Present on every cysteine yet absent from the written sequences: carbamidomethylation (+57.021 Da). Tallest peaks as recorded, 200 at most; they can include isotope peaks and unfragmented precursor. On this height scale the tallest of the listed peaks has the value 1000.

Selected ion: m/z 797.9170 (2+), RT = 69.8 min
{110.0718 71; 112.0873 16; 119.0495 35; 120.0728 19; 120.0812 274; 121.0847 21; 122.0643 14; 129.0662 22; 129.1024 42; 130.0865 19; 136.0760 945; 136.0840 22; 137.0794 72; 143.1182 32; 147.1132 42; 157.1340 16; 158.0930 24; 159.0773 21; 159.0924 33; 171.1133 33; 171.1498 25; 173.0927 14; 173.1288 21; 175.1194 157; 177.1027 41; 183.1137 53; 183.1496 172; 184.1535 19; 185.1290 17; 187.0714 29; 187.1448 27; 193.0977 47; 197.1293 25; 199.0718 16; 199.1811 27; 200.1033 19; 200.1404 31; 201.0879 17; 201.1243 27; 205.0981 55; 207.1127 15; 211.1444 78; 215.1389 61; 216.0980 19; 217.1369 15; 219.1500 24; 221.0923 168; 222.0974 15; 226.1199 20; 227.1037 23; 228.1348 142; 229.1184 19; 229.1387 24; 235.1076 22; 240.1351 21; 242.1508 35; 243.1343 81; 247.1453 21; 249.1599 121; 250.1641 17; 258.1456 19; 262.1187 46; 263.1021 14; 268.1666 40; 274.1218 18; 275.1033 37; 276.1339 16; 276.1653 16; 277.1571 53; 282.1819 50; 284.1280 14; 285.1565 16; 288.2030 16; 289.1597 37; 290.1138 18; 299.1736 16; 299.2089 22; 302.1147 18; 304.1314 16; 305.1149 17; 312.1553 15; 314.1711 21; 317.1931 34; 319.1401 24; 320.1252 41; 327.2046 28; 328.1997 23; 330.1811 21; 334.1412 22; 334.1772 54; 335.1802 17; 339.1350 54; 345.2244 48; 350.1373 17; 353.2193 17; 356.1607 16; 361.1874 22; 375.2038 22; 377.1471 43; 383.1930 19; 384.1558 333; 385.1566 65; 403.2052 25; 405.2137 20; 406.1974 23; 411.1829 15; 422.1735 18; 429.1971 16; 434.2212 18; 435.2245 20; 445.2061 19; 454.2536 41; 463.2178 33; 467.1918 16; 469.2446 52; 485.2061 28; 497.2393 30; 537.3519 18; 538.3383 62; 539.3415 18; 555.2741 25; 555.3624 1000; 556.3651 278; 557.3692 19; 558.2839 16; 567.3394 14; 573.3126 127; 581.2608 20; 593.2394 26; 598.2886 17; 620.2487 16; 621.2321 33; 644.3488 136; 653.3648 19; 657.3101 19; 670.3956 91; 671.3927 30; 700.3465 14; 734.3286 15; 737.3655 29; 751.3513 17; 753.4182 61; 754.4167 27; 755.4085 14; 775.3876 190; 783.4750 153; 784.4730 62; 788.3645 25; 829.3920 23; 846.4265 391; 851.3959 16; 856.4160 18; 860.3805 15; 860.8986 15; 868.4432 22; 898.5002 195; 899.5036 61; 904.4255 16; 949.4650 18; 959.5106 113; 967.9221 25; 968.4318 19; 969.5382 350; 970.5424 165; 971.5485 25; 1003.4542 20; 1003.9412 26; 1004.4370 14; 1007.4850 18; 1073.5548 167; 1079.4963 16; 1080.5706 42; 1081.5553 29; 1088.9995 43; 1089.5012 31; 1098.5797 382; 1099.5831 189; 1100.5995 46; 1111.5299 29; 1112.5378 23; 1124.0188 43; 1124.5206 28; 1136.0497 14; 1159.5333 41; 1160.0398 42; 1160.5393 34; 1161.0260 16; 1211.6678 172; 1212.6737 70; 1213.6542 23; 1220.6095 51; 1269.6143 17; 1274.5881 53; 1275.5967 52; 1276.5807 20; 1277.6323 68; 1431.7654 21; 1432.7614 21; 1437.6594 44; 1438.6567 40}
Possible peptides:
1. YGYLEADLDPLGLR - 90%
Mods: none
Calculated monoisotopic mass: 1593.8039 Da
Error: +9.8 ppm
Bonds covered: 11 of 13
Order not fixed by the main ion series: Y1-G2, P10-L11
Peak assignments:
* 112.0873 = imm(R-17)
* 136.0760 = imm(Y)
* 137.0794 = imm(Y) iso1
* 143.1182 = LG-28 internal
* 158.0930 = y1-17
* 159.0773 = AD-28 internal
* 171.1133 = LG internal
* 173.0927 = EA-28 internal
* 175.1194 = y1
* 183.1496 = PL-28 internal
* 184.1535 = PL-28 internal iso1
* 187.0714 = AD internal
* 193.0977 = a2
* 201.0879 = EA internal
* 201.1243 = DL-28 internal
* 211.1444 = PL internal
* 215.1389 = LE-28 internal
* 221.0923 = b2
* 222.0974 = b2 iso1
* 229.1184 = DL internal
* 243.1343 = LE internal
* 249.1599 = YL-28 internal
* 250.1641 = YL-28 internal iso1
* 268.1666 = PLG internal
* 277.1571 = YL internal
* 288.2030 = y2
* 314.1711 = LEA internal
* 328.1997 = y3-17
* 334.1772 = GYL internal
* 335.1802 = GYL internal iso1
* 345.2244 = y3
* 356.1607 = a3
* 383.1930 = DPLG internal
* 384.1558 = b3
* 385.1566 = b3 iso1
* 406.1974 = YLE internal
* 429.1971 = LEAD internal
* 463.2178 = GYLE internal
* 469.2446 = a4
* 497.2393 = b4
* 538.3383 = y5-17
* 539.3415 = y5-17 iso1
* 555.3624 = y5
* 556.3651 = y5 iso1
* 557.3692 = y5 iso2
* 653.3648 = y6-17
* 670.3956 = y6
* 671.3927 = y6 iso1
* 783.4750 = y7
* 784.4730 = y7 iso1
* 898.5002 = y8
* 899.5036 = y8 iso1
* 969.5382 = y9
* 970.5424 = y9 iso1
* 971.5485 = y9 iso2
* 1080.5706 = y10-18
* 1081.5553 = y10-17
* 1098.5797 = y10
* 1099.5831 = y10 iso1
* 1211.6678 = y11
* 1212.6737 = y11 iso1
Likely also present: DGFGFNIAMAGLNGGR, 2+, precursor 798.88. Ions: y3 289.1597, b3 320.1252, b4 377.1471, y4 403.2052, y6 573.3126, y7 644.3488, y8 775.3876, y9 846.4265, y10 959.5106, y11 1073.5548

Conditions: The peptides result from digestion with trypsin. The peptide ions were fragmented by HCD.